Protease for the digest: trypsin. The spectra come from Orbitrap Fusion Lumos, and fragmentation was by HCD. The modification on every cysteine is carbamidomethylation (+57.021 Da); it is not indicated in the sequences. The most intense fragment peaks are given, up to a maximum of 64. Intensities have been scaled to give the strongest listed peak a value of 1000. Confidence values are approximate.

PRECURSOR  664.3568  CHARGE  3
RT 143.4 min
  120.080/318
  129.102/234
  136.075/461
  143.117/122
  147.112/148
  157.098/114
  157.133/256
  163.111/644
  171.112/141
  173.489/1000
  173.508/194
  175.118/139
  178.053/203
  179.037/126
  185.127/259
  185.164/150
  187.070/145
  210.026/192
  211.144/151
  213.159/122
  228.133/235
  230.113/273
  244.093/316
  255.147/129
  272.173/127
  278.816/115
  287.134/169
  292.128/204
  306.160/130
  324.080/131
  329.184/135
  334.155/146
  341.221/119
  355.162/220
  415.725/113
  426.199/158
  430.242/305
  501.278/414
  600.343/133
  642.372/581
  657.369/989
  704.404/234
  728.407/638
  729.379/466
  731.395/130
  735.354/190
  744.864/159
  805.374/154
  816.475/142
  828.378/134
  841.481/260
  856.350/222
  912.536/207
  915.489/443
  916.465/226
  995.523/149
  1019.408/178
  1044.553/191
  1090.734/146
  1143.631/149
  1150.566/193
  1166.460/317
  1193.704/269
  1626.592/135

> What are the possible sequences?
DAGLSPEQPALALAGVAASPR
ID confidence: secure

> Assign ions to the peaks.
175.118 y1+, 272.173 y2+, 430.242 y4+, 501.278 y5+, 600.343 y6+, 657.369 y7+, 329.184 y7++, 728.407 y8+, 841.481 y9+, 912.536 y10+, 1193.704 y13+, 187.070 b2+, 244.093 b3+, 1150.566 b12+, 255.147 y2-NH3+, 426.199 b5-H2O+, 228.133 internal AGV, 230.113 internal AAS, 341.221 internal LAGV, 355.162 internal PEQ

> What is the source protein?
Nuclear factor of activated T-cells, cytoplasmic 2 (Nfatc2, Q60591), residues 132 to 152.